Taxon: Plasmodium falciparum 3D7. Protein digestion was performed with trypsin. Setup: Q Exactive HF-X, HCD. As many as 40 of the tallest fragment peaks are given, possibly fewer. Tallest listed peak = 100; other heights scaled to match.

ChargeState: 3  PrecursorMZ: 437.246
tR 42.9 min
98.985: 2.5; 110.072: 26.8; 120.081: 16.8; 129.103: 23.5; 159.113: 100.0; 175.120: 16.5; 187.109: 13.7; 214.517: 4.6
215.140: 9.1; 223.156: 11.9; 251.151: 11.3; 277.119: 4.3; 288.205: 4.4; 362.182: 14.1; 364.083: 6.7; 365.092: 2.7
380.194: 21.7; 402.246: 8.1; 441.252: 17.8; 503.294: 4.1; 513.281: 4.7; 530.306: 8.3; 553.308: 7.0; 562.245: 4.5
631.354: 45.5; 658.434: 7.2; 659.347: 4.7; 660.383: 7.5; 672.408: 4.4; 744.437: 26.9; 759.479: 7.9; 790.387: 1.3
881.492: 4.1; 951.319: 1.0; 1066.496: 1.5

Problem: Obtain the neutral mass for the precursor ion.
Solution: By the relation M = (m/z − 1.00728) × 3, M is 1308.716 Da.

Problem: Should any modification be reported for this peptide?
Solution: No modifications to list.

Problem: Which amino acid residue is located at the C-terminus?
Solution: Arginine (R)

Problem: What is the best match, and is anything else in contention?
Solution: SVEIHIGATNIR
Estimated confidence: 0.99

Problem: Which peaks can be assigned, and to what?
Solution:
ion	m/z
immonium H	110.072
a2	159.113
y1	175.120
b2	187.109
int. IH-CO	223.156
int. IH	251.151
y2	288.205
int. EIH-H2O	362.182
int. EIH	380.194
y3	402.246
y8++	441.252
y4	503.294
y10-H2O++	553.308
y6	631.354
y7	744.437
y8	881.492

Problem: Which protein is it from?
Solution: CCAAT-box DNA binding protein subunit B (PF3D7_0618000, C6KT20), residues 549 to 560.